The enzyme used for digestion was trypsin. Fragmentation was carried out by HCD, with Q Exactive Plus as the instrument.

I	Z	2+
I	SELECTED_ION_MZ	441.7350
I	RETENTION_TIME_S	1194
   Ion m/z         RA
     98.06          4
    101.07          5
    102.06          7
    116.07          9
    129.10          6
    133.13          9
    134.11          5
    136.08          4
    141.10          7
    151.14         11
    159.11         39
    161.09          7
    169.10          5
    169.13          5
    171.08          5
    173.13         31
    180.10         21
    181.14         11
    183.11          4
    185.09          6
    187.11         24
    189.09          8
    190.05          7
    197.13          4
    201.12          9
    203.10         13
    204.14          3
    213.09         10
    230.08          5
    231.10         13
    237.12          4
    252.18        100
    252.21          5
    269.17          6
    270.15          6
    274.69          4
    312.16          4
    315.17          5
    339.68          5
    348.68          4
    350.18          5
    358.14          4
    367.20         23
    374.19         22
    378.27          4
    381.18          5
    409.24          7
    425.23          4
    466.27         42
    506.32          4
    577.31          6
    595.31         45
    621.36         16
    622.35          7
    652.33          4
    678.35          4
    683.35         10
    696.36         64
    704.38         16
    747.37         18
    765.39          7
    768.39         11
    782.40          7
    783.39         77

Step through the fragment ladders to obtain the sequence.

Neutral precursor mass: 881.455 Da, from m/z 441.7350 at charge 2+.

Starting from water plus a proton (19.018), the y series reads from the C-terminus:
y1 181.14: +162.12 = R(+6.02)
y2 252.18: +71.04 = A
y3 367.20: +115.02 = D
y4 466.27: +99.07 = V
y5 595.31: +129.04 = E
y6 696.36: +101.05 = T
y7 783.39: +87.03 = S
Gap from the last y ion to MH+: 99.07 = V

VSTEVDAR(+6) is the matched peptide, and its calculated mass is 881.455 Da.

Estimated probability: 0.99
Fragment assignments: [(102.06, "immonium E"), (159.11, "a2"), (161.09, "ST-28 internal"), (169.10, "b2-18"), (171.08, "ST-18 internal"), (181.14, "y1"), (187.11, "b2"), (189.09, "ST internal"), (203.10, "TE-28 internal"), (213.09, "TE-18 internal"), (231.10, "TE internal"), (252.18, "y2"), (270.15, "b3-18"), (339.68, "y6-18(2+)"), (348.68, "y6(2+)"), (350.18, "y3-17"), (367.20, "y3"), (466.27, "y4"), (577.31, "y5-18"), (595.31, "y5"), (678.35, "y6-18"), (696.36, "y6"), (765.39, "y7-18"), (783.39, "y7")]